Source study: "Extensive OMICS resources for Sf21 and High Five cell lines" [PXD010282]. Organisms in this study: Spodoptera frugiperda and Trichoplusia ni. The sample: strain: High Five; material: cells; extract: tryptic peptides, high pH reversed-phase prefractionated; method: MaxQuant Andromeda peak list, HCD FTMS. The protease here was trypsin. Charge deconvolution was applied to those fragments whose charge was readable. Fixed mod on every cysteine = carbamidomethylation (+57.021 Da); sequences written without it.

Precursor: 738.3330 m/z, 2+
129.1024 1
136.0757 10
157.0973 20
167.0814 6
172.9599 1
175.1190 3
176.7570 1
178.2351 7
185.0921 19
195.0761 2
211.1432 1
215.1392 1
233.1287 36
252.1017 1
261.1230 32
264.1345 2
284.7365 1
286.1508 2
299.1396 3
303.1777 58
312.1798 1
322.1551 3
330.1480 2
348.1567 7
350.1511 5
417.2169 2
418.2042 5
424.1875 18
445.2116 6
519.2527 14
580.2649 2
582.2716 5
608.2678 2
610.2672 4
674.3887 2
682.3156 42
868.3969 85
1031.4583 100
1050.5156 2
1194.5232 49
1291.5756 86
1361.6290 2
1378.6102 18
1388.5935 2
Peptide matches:
1. PSPYYWYTDQR (very high)
Calculated mass: 1474.6517 Da
Explained intensity: 95%
Cleavages seen: 10 of 10
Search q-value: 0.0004
Observed mass: 1474.651 Da
Assignments: 175.1190 [y1], 303.1777 [y2], 418.2042 [y3], 519.2527 [y4], 682.3156 [y5], 868.3969 [y6], 1031.4583 [y7], 1194.5232 [y8], 1291.5756 [y9], 1378.6102 [y10], 185.0921 [b2], 445.2116 [b4], 608.2678 [b5], 286.1508 [y2-17], 167.0814 [b2-18], 264.1345 [b3-18], 157.0973 [a2], 417.2169 [a4], 233.1287 [int. PY-28], 261.1230 [int. PY], 322.1551 [int. YW-28], 330.1480 [int. SPY-18], 348.1567 [int. SPY], 350.1511 [int. YW], 424.1875 [int. PYY], 610.2672 [int. PYYW], 136.0757 [immonium Y]